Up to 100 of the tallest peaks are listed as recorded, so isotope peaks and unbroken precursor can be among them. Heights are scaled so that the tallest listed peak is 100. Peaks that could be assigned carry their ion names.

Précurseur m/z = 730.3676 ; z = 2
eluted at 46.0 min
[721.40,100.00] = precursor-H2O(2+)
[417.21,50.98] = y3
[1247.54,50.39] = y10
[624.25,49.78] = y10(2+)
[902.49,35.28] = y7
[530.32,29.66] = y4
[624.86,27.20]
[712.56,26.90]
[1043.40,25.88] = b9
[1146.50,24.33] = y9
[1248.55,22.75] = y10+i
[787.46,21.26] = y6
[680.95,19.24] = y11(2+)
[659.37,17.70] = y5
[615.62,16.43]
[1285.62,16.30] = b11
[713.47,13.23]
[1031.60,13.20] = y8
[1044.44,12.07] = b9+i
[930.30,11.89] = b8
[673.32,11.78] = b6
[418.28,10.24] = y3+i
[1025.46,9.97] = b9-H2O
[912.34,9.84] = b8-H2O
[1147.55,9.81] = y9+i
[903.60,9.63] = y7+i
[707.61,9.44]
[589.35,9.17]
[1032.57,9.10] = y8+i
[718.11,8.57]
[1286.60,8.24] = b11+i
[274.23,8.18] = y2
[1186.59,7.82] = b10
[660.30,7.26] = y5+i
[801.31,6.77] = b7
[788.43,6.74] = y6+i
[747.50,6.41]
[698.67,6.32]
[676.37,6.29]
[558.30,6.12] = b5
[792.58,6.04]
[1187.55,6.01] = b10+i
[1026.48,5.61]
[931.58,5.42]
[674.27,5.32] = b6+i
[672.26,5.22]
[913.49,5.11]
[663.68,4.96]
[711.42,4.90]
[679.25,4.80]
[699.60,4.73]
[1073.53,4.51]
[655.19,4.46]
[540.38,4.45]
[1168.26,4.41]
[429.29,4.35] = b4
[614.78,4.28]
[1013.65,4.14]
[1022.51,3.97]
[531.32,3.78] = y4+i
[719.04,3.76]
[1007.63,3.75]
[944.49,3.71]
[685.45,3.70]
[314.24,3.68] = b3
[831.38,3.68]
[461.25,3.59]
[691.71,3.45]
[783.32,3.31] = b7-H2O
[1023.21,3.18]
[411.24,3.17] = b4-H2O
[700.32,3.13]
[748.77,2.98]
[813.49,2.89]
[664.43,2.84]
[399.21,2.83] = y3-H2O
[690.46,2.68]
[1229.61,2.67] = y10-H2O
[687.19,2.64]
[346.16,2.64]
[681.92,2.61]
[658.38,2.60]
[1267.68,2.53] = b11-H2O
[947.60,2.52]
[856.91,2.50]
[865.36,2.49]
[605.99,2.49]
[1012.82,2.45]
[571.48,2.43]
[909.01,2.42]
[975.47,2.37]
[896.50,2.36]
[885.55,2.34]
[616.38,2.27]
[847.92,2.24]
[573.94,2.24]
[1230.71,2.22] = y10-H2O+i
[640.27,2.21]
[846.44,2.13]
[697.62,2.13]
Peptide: VLTDEDQEIE[Methyl]VR [highly likely]
PTMs: methylation on E10
Elemental formula: C61H102N16O25
Mass error: +0.3 ppm
Backbone bonds with an ion: 11 of 11
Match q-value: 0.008
Protein: DNA-directed RNA polymerase subunit beta (rpoB, Q18CF1)
Protein's organism: Clostridioides difficile
Measured neutral mass: 1458.721 Da
Residues whose order the peaks leave open: none

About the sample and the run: In terms of species, the sample is from Clostridioides difficile 050-P50-2011. Proteolytic enzyme: trypsin. Setup: LTQ Orbitrap Elite, CID. The fragment scans are low resolution (about ±0.5 m/z).